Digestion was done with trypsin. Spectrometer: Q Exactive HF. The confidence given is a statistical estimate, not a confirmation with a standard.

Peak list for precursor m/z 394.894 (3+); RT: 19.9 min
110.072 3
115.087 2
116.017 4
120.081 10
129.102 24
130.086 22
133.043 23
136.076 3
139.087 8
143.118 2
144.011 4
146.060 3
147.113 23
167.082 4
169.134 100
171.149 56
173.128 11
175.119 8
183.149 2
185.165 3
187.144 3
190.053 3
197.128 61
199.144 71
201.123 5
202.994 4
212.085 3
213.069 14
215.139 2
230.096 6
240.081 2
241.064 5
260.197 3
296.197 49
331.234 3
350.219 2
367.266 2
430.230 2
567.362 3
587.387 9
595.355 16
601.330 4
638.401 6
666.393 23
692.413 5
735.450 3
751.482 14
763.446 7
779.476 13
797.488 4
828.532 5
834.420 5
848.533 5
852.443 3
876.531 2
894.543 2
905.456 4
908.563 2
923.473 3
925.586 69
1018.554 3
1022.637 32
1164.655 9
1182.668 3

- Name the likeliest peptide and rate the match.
  C(+57.02)PPLRVEALK
Est. probability: 0.99

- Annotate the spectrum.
  y1-H2O 129.10; y1-NH3 130.09; a1 133.04; y1 147.11; a2 230.10; b2-H2O 240.08; y2 260.20; y3 331.23; int PLRVE 595.36; int PLRVEA 666.39; int PPLRVE 692.41; y7 828.53; b7 852.44; y8-NH3 908.56; b8 923.47; y8 925.59; b9-H2O 1018.55; y9 1022.64; precursor 1182.67

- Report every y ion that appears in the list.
  y1, y2, y3, y7, y8 and y9.

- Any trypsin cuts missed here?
  The sequence shows 1: after R5.

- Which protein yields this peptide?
  COP9 signalosome complex subunit 1 (Gps1, Q99LD4), residues 51 to 60.

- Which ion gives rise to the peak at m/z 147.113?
  m/z 147.113 is due to y1, that is, the last residue (K), charge 1+.